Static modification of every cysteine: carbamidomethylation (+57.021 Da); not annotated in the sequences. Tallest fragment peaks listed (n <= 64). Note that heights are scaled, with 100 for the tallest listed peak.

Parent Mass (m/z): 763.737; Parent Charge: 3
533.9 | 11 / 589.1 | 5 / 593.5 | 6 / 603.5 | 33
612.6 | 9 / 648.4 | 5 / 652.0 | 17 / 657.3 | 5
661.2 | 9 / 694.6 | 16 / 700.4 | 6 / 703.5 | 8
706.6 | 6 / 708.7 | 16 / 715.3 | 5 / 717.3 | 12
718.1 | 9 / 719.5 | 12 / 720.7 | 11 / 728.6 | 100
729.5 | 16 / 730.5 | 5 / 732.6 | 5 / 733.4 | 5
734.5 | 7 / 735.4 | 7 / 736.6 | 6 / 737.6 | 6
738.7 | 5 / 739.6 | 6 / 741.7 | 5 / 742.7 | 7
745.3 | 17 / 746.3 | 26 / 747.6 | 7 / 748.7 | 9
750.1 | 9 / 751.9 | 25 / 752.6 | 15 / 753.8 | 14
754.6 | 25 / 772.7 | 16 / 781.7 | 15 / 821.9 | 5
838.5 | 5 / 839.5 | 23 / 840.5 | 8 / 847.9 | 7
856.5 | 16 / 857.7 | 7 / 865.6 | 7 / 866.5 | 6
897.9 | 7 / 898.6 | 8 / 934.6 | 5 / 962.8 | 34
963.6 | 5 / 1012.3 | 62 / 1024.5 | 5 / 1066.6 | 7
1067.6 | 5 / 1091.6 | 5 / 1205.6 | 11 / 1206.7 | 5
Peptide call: EHVETRPLFNPIQPGIEQGK
Confidence: 0.99
Modifications: none | Formula: C102H161N29O31 | Calculated mass: 2288.1913 Da | Bonds covered: 6 of 19 | Measured neutral mass: 2288.189 Da | Residues the ladder does not order: E1-H2, V3-R6, P7-N10, P14-K20
What each peak is: 728.6 is y7; 1012.3 is y18++; 962.8 is y17++ or b8; 603.5 is b10-H2O++; 652.0 is b11-H2O++; 708.7 is b12-H2O++; 856.5 is y8; 772.7 is b13-H2O++; 729.5 is y7 iso1; 752.6 is b6; 781.7 is b13++; 717.3 is b12++; 533.9 is y10++; 612.6 is b10++; 661.2 is b11++; 857.7 is y8 iso1; 1066.6 is y10; 734.5 is b6-H2O; 1067.6 is y10 iso1

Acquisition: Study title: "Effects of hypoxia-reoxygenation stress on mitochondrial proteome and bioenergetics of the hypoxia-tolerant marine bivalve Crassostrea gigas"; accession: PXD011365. In terms of species, the sample is from Magallana gigas. The sample: material: gill mitochondria; extract: phosphoprotein-enriched mitochondrial proteins. Proteolysis: trypsin. Fragments were measured at unit resolution, so match them within 0.5 m/z.